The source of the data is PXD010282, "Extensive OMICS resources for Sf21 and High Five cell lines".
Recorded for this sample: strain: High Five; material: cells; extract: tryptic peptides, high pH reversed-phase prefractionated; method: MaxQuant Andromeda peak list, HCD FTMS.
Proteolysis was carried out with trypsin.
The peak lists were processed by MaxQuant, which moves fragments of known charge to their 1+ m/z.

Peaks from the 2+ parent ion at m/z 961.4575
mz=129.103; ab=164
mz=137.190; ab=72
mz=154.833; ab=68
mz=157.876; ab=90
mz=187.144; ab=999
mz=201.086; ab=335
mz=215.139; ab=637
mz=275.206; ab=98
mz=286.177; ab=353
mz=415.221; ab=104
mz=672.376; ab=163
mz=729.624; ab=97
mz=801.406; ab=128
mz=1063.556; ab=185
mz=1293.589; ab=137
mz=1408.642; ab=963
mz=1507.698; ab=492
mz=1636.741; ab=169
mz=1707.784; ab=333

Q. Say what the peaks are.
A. 275.21 is y2 +KK, 672.38 is y5 +SYF, 801.41 is y6 +E, 1063.56 is y8 +YV, 1293.59 is y10 +DD, 1408.64 is y11 +D, 1507.70 is y12 +V, 1636.74 is y13 +E, 1707.78 is y14 +A, 215.14 is b2 +TL, 286.18 is b3 +A, 415.22 is b4 +E, 129.10 is y1-H2O, 187.14 is a2, 201.09 is int. AE

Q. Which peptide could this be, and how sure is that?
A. {"TLAEVDDDYVESYFKK": "secure, 99%"}